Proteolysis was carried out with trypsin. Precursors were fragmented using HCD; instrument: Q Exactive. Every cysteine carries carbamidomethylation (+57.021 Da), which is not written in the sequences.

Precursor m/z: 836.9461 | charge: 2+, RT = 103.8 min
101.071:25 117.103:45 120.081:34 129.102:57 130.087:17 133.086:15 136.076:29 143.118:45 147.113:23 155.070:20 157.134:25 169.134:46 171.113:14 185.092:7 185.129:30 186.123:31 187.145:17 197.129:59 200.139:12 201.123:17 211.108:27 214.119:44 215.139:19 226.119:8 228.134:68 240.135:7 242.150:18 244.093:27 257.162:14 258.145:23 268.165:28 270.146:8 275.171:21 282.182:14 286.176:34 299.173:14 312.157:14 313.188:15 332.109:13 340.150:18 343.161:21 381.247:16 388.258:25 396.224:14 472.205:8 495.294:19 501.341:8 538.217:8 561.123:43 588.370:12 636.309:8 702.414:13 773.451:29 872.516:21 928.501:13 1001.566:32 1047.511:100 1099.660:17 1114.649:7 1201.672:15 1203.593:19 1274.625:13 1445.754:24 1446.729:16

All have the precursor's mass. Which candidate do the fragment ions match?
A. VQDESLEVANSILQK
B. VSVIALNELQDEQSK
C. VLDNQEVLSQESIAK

The answer is VQDESLEVANSILQK, option A. b and y ion matches: 15 for A, 4 for B and 1 for C.

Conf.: near certain, 99%
Assignments: imm. Q 101.071, y1-18 129.102, y1-17 130.087, y1 147.113, a2 200.139, b2-17 211.108, b2 228.134, y2-18 257.162, y2-17 258.145, y2 275.171, DES internal 332.109, b3 343.161, y3 388.258, b4 472.205, y4 501.341, y5 588.370, y6 702.414, y7 773.451, y8 872.516, y9 1001.566, y10 1114.649, y11 1201.672, y13 1445.754